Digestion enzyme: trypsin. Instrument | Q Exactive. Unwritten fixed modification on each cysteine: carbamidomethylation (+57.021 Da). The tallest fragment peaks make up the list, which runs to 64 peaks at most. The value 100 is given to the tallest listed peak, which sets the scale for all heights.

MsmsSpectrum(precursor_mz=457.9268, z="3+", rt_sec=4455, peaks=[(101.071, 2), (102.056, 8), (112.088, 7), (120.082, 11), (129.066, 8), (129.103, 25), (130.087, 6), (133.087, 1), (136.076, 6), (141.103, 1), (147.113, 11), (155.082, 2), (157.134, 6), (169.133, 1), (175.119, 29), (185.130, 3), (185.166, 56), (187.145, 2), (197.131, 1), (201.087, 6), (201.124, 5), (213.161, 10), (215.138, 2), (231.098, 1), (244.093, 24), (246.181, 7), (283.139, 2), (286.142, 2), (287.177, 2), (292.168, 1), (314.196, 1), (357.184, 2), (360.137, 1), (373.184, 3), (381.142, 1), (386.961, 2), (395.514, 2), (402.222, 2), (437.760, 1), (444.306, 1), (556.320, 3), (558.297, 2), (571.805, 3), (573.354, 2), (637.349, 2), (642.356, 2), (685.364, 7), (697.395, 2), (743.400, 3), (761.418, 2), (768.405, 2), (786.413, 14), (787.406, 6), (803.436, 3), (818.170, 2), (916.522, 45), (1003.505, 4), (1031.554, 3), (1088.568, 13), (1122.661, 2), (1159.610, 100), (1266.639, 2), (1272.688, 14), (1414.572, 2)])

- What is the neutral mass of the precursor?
  Mass (neutral) 1370.759 Da, computed as (m/z − 1.00728) × 3.

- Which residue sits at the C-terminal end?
  It is arginine (R).

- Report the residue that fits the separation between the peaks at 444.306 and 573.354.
  The gap is 129.048, which matches glutamate (E), residue mass 129.043.

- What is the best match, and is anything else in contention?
  VIAGDLTEELRR, probability 99%

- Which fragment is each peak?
  y10+ 1159.610
a2+ 185.166
y7+ 916.522
y1+ 175.119
int AGD 244.093
y6-NH3+ 786.413
y11+ 1272.688
y9+ 1088.568
b2+ 213.161
int AG 129.066
imm. E 102.056
y5-NH3+ 685.364
imm. R-NH3 112.088
int IA-CO 157.134
y8+ 1031.554
y6+ 803.436
int IA 185.130
y4-NH3+ 556.320
int LT 215.138
y6++ 402.222
y4++ 287.177
int LT-CO 187.145
int GDL 286.142
y4+ 573.354
int AG-CO 101.071
y3+ 444.306
int TE 231.098
y2-NH3+ 314.196
int LT-H2O 197.131

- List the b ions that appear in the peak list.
  b2.

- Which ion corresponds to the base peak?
  m/z 1159.610 is due to y10+, that is, the last 10 residues (AGDLTEELRR), charge 1+.

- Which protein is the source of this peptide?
  DUF2225 domain-containing protein (HMPREF9195_01828, A0AA87TED6, Treponema medium), residues 44 to 55.